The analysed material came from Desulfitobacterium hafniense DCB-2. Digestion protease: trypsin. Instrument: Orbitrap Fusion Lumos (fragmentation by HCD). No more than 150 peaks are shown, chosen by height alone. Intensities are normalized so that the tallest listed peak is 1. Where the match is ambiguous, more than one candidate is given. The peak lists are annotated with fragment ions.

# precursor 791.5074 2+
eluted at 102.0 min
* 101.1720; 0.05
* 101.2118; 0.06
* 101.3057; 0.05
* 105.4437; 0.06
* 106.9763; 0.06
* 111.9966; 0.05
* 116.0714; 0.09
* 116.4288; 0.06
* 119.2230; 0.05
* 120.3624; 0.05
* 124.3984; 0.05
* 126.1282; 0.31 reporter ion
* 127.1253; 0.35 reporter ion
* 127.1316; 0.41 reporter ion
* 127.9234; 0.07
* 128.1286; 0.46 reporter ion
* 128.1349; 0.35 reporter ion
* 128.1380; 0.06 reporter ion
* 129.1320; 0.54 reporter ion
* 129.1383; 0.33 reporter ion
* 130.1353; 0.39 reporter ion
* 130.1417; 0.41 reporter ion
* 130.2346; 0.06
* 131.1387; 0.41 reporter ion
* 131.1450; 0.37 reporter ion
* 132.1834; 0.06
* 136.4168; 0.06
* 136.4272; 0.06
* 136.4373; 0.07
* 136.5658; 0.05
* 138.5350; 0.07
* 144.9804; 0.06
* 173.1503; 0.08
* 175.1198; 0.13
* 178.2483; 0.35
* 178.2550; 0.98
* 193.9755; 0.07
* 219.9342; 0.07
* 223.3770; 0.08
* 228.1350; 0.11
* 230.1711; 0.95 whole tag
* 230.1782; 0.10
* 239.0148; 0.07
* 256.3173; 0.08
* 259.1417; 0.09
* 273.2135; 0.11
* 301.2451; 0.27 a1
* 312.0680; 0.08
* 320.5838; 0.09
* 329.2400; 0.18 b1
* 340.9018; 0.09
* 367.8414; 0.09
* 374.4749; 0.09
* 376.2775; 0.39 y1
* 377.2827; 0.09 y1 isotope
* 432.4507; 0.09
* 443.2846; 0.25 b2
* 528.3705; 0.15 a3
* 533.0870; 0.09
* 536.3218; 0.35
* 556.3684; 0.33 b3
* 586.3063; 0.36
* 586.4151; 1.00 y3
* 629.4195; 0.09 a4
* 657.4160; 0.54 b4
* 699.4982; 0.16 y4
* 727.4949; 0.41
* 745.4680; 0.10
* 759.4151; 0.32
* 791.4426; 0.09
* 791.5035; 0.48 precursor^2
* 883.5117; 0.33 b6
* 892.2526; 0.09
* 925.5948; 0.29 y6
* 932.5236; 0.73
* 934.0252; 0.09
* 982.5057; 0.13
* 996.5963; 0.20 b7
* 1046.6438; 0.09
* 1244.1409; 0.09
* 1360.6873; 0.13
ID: [+229.1629]-VNLTPEIPLK[+229.1629]
How sure: 99%
Molecular formula: C68[13C]8H130N14[15N]2O19 | Precursor error: +6.0 ppm | Share of listed intensity explained: 59% | Backbone bonds with an ion: 7 of 9 | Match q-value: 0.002 | Taxon: Desulfitobacterium hafniense | Precursor neutral mass: 1581.000 Da | Order taken from the database: P5-E6, P8-L9